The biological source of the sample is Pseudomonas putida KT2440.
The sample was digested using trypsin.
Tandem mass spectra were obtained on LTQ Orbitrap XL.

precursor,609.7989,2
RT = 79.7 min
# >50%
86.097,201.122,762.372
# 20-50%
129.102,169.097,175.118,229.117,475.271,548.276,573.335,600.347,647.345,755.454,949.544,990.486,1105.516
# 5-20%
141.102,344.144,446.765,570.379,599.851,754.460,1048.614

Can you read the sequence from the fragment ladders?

The 2+ precursor at m/z 609.7989 corresponds to a neutral mass of 1217.583 Da.

y series | from C-terminus | start H2O + H+ (19.018):
y1 175.118: +156.100 = R
y? 548.276: +373.158 = a stretch that the mass alone does not identify
y? 647.345: +99.069 = V
y? 762.372: +115.027 = D
y? 990.486: +228.114 = a gap (could be D + L/I, or E + V, in either order)
y? 1105.516: +115.030 = D
Step from the final y ion to the whole peptide (MH+): 113.07 = L/I

The b series goes from the N-terminus, and its starting value is a proton (1.007):
b2 229.117: +228.110 = a gap (could be D + L/I, or E + V, or M + P, in either order)
b3 344.144: +115.027 = a mass that would fit D

Given the precursor mass, the b ion at 344.144 and the y ion at 762.372 break bonds that are 113.08 apart: L/I

Result: LD<gap 115.027>LDV<gap 373.158>R, incomplete where a mass is shown. Read L as L or I.

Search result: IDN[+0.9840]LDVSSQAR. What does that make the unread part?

- N[+0.9840]: calculated 115.027, observed 115.027
- SSQA: calculated 373.160, observed 373.158
The whole peptide comes to 1217.589 Da, against 1217.583 measured.

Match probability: 99%
Fragment ions: L/I immonium 86.097, y1 175.118, a2 201.122, b2 229.117, b3 344.144, y5 548.276, y6 647.345, y7 762.372, y9 990.486, y10 1105.516